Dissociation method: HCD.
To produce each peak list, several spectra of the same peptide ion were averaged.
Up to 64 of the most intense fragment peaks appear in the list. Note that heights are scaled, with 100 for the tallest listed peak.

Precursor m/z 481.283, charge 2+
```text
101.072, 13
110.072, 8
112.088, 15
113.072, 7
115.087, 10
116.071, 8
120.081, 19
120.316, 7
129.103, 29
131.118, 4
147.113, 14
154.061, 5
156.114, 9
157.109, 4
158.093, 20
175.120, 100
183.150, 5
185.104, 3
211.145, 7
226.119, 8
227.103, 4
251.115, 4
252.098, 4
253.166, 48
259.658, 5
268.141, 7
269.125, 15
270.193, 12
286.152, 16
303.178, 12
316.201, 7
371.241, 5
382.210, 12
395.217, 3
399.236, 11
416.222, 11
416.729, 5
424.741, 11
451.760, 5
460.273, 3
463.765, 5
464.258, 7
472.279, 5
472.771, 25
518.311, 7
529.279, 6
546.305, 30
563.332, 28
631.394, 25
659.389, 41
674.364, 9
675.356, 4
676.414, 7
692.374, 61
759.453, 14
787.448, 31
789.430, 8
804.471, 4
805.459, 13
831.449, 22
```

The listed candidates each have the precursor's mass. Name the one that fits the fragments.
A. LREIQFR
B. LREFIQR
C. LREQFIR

LREFIQR, candidate B.

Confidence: 99%
Peaks accounted for: 101.07 [immonium Q], 112.09 [immonium R-NH3], 120.08 [immonium F], 157.11 [y(1)-H2O], 158.09 [y(1)-NH3], 175.12 [y(1)], 253.17 [b(2)-NH3], 270.19 [b(2)], 286.15 [y(2)-NH3], 303.18 [y(2)], 371.24 [a(3)], 382.21 [b(3)-NH3], 399.24 [b(3)], 424.74 [y(6) 2+], 472.28 [p-H2O 2+], 472.77 [p-NH3 2+], 518.31 [a(4)], 529.28 [b(4)-NH3], 546.31 [b(4)], 563.33 [y(4)], 631.39 [a(5)], 659.39 [b(5)], 674.36 [y(5)-H2O], 675.36 [y(5)-H2O 13C], 692.37 [y(5)], 759.45 [a(6)], 787.45 [b(6)], 831.45 [y(6)-NH3]